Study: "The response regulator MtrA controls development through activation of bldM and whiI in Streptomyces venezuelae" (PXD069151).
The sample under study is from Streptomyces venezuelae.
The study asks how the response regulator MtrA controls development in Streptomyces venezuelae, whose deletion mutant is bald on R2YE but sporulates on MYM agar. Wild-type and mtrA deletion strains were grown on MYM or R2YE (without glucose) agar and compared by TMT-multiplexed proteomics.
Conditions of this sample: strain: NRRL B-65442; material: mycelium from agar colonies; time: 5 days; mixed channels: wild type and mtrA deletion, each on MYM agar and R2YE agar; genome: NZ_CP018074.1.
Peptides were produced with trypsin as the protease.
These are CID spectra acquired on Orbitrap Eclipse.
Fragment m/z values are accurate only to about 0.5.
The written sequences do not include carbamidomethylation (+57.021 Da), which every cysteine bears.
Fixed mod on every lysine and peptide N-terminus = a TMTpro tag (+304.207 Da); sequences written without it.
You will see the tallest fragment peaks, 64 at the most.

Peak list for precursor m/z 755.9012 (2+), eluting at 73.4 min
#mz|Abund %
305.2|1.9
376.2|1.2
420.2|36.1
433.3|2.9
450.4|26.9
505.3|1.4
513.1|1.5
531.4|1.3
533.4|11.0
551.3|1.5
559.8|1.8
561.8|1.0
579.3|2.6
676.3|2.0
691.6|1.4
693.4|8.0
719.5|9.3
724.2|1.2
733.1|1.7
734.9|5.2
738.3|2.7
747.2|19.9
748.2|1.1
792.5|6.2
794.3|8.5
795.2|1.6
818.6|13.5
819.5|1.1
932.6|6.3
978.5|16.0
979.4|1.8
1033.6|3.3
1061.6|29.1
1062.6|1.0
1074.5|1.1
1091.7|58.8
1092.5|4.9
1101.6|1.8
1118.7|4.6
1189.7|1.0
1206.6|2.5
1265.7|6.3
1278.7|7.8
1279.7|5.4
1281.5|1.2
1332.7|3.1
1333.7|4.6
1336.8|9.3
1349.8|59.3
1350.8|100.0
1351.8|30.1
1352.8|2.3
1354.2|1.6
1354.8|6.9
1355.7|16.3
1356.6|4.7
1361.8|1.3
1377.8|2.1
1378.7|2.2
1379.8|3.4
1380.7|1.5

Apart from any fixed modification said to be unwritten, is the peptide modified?
Modifications to report: none.

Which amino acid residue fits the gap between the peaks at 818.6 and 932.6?
The spacing comes out at 114.0. That corresponds to asparagine (N), residue mass 114.0.

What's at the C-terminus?
R (arginine).

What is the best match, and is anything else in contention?
DIWVNEGFAR, very strong, 99%

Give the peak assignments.
- 450.4: y_4
- 579.3: y_5
- 693.4: y_6
- 792.5: y_7
- 978.5: y_8
- 1091.7: y_9
- 420.2: b_1
- 533.4: b_2
- 719.5: b_3
- 818.6: b_4
- 932.6: b_5
- 1061.6: b_6
- 1118.7: b_7
- 1265.7: b_8
- 1336.8: b_9
- 433.3: y_4-NH3
- 676.3: y_6-NH3
- 1033.6: a_6
- 747.2: precursor-H2O 2+
- 819.5: b_4 isotope
- 979.4: y_8 isotope
- 1062.6: b_6 isotope
- 1092.5: y_9 isotope